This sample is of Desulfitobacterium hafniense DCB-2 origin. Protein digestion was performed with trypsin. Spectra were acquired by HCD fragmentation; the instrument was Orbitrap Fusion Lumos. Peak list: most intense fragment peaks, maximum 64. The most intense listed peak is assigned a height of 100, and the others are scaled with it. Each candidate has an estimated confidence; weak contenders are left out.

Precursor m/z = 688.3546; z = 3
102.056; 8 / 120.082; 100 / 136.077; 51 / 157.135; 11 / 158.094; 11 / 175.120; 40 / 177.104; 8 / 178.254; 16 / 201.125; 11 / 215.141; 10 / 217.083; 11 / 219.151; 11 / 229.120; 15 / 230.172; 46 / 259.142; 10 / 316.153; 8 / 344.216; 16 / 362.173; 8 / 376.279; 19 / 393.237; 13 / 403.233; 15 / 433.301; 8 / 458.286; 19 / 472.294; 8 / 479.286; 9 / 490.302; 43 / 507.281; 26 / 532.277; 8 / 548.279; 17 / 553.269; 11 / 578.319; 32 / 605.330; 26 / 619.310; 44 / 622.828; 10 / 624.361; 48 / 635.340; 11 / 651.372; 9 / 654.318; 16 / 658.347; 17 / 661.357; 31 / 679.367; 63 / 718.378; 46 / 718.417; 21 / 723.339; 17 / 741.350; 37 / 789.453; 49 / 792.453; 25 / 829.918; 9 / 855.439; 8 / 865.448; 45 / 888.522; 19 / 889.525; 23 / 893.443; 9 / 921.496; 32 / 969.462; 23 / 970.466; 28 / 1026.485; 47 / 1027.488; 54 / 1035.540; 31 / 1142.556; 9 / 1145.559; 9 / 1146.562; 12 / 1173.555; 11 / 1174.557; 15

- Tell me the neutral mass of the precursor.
  The value is 2062.042 Da, the product of (m/z − 1.00728) and 3.

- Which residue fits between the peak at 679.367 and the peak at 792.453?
  They sit 113.086 apart, and that matches leucine or isoleucine (L/I) (residue mass 113.084).

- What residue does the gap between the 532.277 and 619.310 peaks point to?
  gap=87.033; residue=serine (S); residue mass=87.032

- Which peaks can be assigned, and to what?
  102.056 is E immonium, 120.082 is F immonium, 136.077 is Y immonium, 158.094 is y1-NH3, 175.120 is y1, 201.125 is int EV-CO, 215.141 is int TL, 217.083 is int SE, 229.120 is int EV, 230.172 is intact tag, 316.153 is int VSE, 344.216 is b1, 403.233 is y3, 479.286 is a2, 507.281 is b2, 532.277 is y4, 578.319 is b3, 619.310 is y5, 651.372 is a4, 661.357 is b4-H2O, 679.367 is b4, 718.378 is y6, 792.453 is b5, 865.448 is y7, 921.496 is b6, 1035.540 is b7, 1142.556 is y9

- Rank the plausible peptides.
  [+229.1629]-NYATLENYFVSEVER [99%]

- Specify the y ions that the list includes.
  y1, y3, y4, y5, y6, y7 and y9.

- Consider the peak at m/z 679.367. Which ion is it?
  The ion b4 accounts for m/z 679.367: the first 4 residues (NYAT), charge 1+.